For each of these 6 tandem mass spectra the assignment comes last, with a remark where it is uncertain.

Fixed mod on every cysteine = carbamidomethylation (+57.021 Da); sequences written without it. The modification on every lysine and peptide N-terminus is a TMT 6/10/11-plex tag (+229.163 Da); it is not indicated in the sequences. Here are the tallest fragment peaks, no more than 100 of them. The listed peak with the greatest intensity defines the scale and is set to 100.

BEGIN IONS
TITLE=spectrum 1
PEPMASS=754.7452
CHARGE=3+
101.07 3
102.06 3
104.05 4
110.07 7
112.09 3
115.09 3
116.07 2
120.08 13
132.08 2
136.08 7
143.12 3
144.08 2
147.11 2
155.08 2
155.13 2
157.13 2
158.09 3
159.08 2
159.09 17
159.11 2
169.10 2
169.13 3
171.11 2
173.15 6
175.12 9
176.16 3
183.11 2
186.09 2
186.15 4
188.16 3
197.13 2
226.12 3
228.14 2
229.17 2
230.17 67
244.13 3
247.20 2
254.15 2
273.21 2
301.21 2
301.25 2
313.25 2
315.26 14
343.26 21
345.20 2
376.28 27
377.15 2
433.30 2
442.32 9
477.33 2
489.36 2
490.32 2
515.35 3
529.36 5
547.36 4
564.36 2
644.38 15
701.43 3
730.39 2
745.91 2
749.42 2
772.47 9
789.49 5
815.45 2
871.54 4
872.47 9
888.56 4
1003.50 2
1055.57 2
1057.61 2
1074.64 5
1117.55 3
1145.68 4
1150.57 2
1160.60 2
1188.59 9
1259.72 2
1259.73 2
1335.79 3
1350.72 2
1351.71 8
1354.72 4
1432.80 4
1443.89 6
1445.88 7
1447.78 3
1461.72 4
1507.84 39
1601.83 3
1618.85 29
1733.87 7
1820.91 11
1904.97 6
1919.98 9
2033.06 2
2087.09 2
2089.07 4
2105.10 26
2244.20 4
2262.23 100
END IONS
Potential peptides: no peptide assigned
Precursor neutral mass: 2261.214 Da

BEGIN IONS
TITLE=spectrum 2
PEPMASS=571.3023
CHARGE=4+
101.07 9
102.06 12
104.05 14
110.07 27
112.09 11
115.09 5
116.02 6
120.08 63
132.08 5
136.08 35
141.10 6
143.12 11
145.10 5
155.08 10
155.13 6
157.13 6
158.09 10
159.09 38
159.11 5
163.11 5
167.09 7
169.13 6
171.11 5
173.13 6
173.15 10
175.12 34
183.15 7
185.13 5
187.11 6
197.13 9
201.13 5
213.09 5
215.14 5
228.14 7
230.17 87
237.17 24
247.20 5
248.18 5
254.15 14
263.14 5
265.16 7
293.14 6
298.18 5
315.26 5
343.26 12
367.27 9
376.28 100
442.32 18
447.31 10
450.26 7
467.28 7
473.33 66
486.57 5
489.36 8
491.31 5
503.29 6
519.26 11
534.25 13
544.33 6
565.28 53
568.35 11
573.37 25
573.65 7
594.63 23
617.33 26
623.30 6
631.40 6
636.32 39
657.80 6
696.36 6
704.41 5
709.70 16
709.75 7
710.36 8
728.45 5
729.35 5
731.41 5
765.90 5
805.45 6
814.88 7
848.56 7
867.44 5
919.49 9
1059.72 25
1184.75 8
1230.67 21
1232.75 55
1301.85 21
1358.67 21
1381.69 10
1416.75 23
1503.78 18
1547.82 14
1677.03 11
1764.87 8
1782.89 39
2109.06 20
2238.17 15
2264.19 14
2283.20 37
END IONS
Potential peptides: no peptide assigned
Precursor neutral mass: 2281.180 Da

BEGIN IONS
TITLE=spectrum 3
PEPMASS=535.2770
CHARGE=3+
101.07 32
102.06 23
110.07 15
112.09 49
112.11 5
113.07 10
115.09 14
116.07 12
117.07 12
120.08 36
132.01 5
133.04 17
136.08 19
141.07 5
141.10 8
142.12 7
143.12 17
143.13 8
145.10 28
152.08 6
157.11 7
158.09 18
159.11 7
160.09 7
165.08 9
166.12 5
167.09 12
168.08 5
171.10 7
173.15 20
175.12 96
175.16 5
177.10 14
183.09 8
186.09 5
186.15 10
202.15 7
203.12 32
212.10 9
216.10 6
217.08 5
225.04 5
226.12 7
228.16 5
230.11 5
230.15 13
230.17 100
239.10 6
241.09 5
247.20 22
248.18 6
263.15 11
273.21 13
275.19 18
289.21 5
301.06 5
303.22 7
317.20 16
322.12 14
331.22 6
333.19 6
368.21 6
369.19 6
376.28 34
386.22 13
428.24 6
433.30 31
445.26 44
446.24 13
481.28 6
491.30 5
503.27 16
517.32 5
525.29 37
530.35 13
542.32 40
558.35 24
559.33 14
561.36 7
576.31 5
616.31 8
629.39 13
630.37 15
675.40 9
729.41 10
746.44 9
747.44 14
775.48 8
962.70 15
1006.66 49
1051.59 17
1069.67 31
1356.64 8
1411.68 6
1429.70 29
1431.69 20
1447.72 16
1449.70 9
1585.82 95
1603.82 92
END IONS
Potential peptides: no reliable match
Precursor neutral mass: 1602.809 Da

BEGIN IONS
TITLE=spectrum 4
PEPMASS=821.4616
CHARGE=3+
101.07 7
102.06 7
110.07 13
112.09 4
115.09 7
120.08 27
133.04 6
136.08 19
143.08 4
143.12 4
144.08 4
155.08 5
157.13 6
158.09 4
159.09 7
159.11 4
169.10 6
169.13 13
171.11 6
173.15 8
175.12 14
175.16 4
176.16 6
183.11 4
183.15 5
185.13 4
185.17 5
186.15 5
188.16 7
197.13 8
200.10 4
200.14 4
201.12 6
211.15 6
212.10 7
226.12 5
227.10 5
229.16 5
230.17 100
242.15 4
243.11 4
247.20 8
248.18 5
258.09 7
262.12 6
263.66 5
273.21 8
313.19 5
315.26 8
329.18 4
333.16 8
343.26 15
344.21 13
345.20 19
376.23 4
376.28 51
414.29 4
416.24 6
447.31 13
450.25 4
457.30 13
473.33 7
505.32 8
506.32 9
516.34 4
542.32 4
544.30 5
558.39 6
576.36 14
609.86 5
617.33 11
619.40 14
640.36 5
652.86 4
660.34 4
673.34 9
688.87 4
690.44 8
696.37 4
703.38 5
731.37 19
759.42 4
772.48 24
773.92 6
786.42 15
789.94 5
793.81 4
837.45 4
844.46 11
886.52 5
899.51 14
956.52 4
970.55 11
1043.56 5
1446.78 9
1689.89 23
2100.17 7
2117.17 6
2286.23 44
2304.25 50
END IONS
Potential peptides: no reliable match
Precursor neutral mass: 2461.363 Da

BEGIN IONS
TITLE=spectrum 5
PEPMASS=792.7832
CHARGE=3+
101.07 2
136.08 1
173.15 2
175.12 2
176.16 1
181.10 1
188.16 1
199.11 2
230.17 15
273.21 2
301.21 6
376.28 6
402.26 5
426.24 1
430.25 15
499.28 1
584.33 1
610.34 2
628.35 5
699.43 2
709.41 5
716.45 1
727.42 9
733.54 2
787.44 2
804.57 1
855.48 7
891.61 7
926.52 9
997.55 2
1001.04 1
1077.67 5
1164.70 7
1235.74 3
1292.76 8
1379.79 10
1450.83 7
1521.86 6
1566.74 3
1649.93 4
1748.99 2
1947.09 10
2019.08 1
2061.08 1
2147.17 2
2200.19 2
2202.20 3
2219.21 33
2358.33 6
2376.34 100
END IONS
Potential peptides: unassigned
Precursor neutral mass: 2375.328 Da

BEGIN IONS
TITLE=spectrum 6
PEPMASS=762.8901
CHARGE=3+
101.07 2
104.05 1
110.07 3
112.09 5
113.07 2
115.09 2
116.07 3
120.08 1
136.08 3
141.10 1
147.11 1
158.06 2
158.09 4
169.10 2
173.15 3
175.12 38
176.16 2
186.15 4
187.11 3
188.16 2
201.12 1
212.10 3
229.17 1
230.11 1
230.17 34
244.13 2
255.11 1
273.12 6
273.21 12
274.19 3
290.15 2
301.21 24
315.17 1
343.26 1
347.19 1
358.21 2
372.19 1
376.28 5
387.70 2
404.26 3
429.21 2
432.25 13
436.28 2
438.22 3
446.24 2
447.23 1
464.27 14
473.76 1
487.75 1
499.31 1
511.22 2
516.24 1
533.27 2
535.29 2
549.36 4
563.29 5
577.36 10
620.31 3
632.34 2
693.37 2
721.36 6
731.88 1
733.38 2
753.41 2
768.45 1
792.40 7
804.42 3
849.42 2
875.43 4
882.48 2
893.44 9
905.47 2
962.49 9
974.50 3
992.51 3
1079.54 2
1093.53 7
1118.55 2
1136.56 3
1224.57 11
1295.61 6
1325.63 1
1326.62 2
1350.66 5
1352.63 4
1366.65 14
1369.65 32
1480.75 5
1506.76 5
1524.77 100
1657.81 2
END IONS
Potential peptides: not identified
Precursor neutral mass: 2285.648 Da

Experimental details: The sample was taken from Cupriavidus necator H16. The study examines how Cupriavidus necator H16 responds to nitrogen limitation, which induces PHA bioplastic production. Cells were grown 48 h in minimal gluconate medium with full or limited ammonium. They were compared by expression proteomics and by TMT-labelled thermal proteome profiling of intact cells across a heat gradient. Digestion protease: trypsin. The instrument used was Q Exactive. These are deconvoluted peaks, so an ion of higher charge, the precursor included, can appear at its 1+ m/z.